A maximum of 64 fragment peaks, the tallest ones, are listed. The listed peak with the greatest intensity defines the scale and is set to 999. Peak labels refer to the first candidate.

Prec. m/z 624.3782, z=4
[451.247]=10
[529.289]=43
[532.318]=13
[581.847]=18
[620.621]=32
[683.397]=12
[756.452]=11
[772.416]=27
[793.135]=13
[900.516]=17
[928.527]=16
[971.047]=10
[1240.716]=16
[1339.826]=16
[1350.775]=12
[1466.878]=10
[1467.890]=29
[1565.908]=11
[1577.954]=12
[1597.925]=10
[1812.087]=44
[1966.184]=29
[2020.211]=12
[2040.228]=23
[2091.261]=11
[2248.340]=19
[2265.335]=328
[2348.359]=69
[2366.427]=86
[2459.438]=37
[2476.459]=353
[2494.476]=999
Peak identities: y5 (529.29), y7 +DK (772.42), y8 +K (900.52), y11 +IVK (1240.72), y12 +V (1339.83), y13 +K (1467.89), y16 +SKE (1812.09), y17^2 +E (971.05), y18 +V (2040.23), y20 +PK (2265.34), y21 +T (2366.43), b6 (683.40), b13 (1466.88), b14^3 +K (532.32), b17 +KDK (1966.18), b20 +PGK (2248.34), y21-18 (2348.36), b12-17 (1350.78), b14-17 (1577.95), p (2494.48)
Candidate sequences:
1) KTPKVESKEKVIVKKDKPGKVE	99%
PTMs: none | Elemental formula: C112H200N30O33 | Calculated monoisotopic mass: 2493.4894 Da | Matched intensity: 77% | Backbone bonds with an ion: 13 of 21 | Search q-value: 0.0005 | Protein match: Microtubule-associated protein 1B (Map1b, P15205) | Protein positions: 576-597 | Protein's organism: Rattus norvegicus | Measured neutral mass: 2493.484 Da

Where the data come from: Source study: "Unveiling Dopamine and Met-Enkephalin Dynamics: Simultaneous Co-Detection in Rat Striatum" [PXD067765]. The analysed material came from Rattus norvegicus. Experimental condition: material: striatal slice releasate; extract: C18 microbead capture. Protease: none. Instrument used: timsTOF Pro 2.